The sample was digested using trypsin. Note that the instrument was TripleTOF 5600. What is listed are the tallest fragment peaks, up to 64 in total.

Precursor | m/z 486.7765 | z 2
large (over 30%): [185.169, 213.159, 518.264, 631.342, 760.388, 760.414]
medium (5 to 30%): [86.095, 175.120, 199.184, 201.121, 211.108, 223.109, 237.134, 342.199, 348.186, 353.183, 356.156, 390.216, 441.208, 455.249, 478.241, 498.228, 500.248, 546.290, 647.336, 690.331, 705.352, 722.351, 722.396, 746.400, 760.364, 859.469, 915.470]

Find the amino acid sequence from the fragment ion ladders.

Precursor m/z = 486.7765, charge = 2+, neutral mass = 971.538 Da.

The y ladder begins at 19.018 (water plus a proton) and is read from the C-terminus:
y1 175.120: +156.102 = R
y3 390.216: +215.096 = a mass that would fit N + T, or Q + S
y4 518.264: +128.048 = Q
y5 631.342: +113.078 = L/I
y6 760.388: +129.046 = E
y7 859.469: +99.081 = V
Subtracting the last y ion from MH+: 113.08 = L/I

Start at 1.007 (a proton) and follow the b series from the N-terminus:
b2 213.159: +212.152 = a mass that would fit L/I + V
b3 342.199: +129.040 = E

What the steps support is LVELQ{215.096}R; they leave the rest open. L = Leu or Ile.

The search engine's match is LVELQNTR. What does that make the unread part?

215.096: NT, 215.091 by calculation
The whole peptide comes to 971.540 Da, against 971.538 measured.

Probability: 0.99
Fragment annotation:
- y1 +R, 175.120
- y3 +NT, 390.216
- y4 +Q, 518.264
- y5 +L, 631.342
- y6 +E, 760.388
- y7 +V, 859.469
- b2 +LV, 213.159
- b3 +E, 342.199
- y4-H2O, 500.248
- imm L/I, 86.095